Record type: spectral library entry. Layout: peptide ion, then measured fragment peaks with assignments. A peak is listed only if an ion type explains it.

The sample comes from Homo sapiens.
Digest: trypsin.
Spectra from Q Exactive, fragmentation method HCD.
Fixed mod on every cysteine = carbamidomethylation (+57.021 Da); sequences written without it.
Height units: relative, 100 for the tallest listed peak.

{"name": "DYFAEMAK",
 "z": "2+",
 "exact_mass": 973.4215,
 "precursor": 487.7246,
 "m_z": [84.045, 84.082, 88.040, 102.056, 120.082, 129.103, 130.088, 136.077, 147.115, 218.152, 251.106, 261.094, 279.101, 332.130, 348.161, 349.195, 460.224, 478.238, 479.200, 549.278, 696.346],
 "rel_int": [4, 5, 6, 6, 85, 11, 3, 19, 11, 12, 100, 3, 12, 6, 14, 11, 5, 7, 4, 22, 32],
 "assignment": ["imm E-18", "imm K-17", "a1", "imm E", "imm F", "y1-18", "y1-17", "imm Y", "y1", "y2", "a2", "b2-18", "b2", "int AEM", "int FAE", "y3", "y4-18", "y4", "int FAEM", "y5", "y6"]}
Estimated probability: 0.99

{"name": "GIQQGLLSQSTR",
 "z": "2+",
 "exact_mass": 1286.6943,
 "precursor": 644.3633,
 "m_z": [101.072, 143.120, 171.115, 175.121, 201.125, 257.127, 299.175, 363.207, 410.210, 550.304, 578.298, 691.383, 804.471, 861.491, 972.524, 989.547, 1100.583, 1117.611],
 "rel_int": [68, 64, 34, 29, 15, 23, 29, 16, 18, 52, 73, 70, 22, 100, 9, 64, 14, 16],
 "assignment": ["imm Q", "a2", "b2", "y1", "int LS", "int QQ", "b3", "y3", "b4-17", "y10-18^2", "y5", "y6", "y7", "y8", "y9-17", "y9", "y10-17", "y10"]}
Estimated probability: 0.99